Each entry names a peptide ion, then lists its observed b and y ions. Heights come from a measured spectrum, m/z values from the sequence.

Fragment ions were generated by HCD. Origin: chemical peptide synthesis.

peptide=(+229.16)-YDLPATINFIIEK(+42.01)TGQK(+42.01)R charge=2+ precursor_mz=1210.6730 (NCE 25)
175.119 / 12 y1
345.224 / 4 y2
393.234 / 15 b1
508.260 / 100 b2
530.305 / 10 y4
621.345 / 84 b3
631.352 / 7 y5
718.397 / 5 b4
789.434 / 12 b5
801.458 / 20 y6
890.482 / 11 b6
930.500 / 11 y7
1003.566 / 13 b7
1043.584 / 8 y8
1117.609 / 6 b8
1156.668 / 10 y9
1264.677 / 5 b9
1303.737 / 5 y10
1377.762 / 11 b10
1417.780 / 13 y11
1490.846 / 4 b11
1530.864 / 4 y12
1800.001 / 12 y15

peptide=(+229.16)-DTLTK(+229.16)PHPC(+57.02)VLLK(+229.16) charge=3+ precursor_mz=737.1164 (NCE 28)
345.197 / 7 b1
376.276 / 13 y1
479.801 / 20 y6^2
489.360 / 7 y2
509.321 / 27 b5^2
596.857 / 7 y8^2
602.444 / 13 y3
626.377 / 100 b7^2
701.512 / 7 y4
804.453 / 7 b10^2
933.076 / 7 y12^2
958.596 / 40 y6
1017.634 / 7 b5
1251.746 / 7 b7

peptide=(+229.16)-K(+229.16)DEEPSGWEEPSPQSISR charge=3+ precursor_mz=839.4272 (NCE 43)
175.119 / 36 y1
262.151 / 15 y2
294.218 / 6 b1^2
344.193 / 9 y6^2
351.731 / 93 b2^2
375.235 / 9 y3
416.252 / 42 b3^2
462.267 / 23 y4
480.774 / 53 b4^2
529.300 / 26 b5^2
572.816 / 23 b6^2
587.428 / 15 b1
590.326 / 8 y5
601.327 / 47 b7^2
687.378 / 42 y6
694.367 / 11 b8^2
702.455 / 38 b2
758.888 / 15 b9^2
774.410 / 22 y7
823.409 / 9 b10^2
831.498 / 17 b3
871.463 / 100 y8
960.540 / 30 b4
1000.506 / 14 y9
1129.548 / 13 y10
1144.625 / 3 b6
1201.646 / 12 b7
1315.628 / 3 y11
1372.649 / 4 y12
1387.726 / 3 b8
1459.681 / 2 y13
1556.734 / 4 y14

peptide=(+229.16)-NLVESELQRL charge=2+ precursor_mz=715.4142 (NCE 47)
132.102 / 4 y1
288.203 / 11 y2
344.213 / 100 b1
416.262 / 26 y3
457.297 / 71 b2
529.346 / 14 y4
556.366 / 37 b3
658.388 / 3 y5
685.408 / 33 b4
745.420 / 10 y6
772.440 / 18 b5
874.463 / 6 y7
901.483 / 20 b6
973.531 / 8 y8
1014.567 / 2 b7
1086.615 / 2 y9

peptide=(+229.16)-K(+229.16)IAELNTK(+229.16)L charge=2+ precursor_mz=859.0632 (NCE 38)
450.800 / 7 b4^2
489.360 / 35 y2
507.342 / 4 b5^2
564.363 / 7 b6^2
587.428 / 100 b1
590.407 / 30 y3
614.887 / 3 b7^2
700.512 / 40 b2
704.450 / 29 y4
771.549 / 31 b3
793.516 / 50 b8^2
817.534 / 33 y5
900.592 / 54 b4
946.577 / 17 y6
1013.676 / 22 b5
1017.614 / 37 y7
1127.719 / 24 b6
1130.698 / 33 y8
1228.767 / 11 b7

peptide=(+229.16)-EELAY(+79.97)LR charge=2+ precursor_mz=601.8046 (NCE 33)
175.119 / 100 y1
288.203 / 6 y2
359.213 / 36 b1
488.255 / 36 b2
531.233 / 6 y3
672.377 / 60 b4
715.354 / 28 y5
844.396 / 17 y6
915.406 / 56 b5
1028.490 / 30 b6

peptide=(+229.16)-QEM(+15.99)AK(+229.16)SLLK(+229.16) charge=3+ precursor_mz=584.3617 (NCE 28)
358.229 / 49 b1
376.276 / 100 y1
487.271 / 38 b2
489.360 / 47 y2
523.871 / 40 y5^2
531.805 / 56 b5^2
559.389 / 50 y6^2
575.321 / 86 b6^2
602.444 / 29 y3
631.863 / 55 b7^2
632.907 / 51 y7^2
688.405 / 40 b8^2
689.476 / 16 y4
697.428 / 41 y8^2

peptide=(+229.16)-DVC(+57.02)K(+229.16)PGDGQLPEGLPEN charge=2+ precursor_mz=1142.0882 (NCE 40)
133.061 / 5 y1
262.103 / 13 y2
345.197 / 46 b1
359.156 / 78 y3
444.266 / 18 b2
472.240 / 3 y4
604.296 / 18 b3
644.342 / 24 b8^2
708.371 / 100 b9^2
755.357 / 4 y7
764.913 / 41 b10^2
813.440 / 4 b11^2
877.961 / 10 b12^2
906.472 / 13 b13^2
961.554 / 32 b4
963.014 / 3 b14^2
1058.607 / 2 b5
1115.628 / 2 b6
1230.655 / 27 b7
1287.677 / 5 b8
1415.735 / 13 b9
1528.819 / 4 b10